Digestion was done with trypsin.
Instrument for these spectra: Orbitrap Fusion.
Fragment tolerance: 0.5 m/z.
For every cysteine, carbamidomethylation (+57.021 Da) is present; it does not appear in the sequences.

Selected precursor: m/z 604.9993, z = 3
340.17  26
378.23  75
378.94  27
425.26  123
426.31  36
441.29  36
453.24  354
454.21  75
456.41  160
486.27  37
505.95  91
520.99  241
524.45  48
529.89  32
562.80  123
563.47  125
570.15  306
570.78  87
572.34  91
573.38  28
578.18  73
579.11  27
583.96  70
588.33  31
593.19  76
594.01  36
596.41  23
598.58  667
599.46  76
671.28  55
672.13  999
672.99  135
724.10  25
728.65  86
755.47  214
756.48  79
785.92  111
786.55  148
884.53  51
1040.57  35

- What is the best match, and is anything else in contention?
  ELDLFANVRPVSVPEK (0.99)

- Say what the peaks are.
  340.17 b3-H2O, 378.23 y7++, 453.24 b4-H2O, 456.41 y8++, 505.95 y9++, 520.99 b9-H2O++, 524.45 y14+++, 529.89 b9++, 562.80 y10++, 598.58 y11++, 672.13 y12++, 728.65 y13++, 755.47 y7, 756.48 y7 iso1, 785.92 y14++, 884.53 b8-H2O, 1040.57 b9-H2O

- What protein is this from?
  Isocitrate dehydrogenase (B2M23_14810, A0AAC9W3J3), residues 141 to 156 (not unique: other genes encoding it, 2).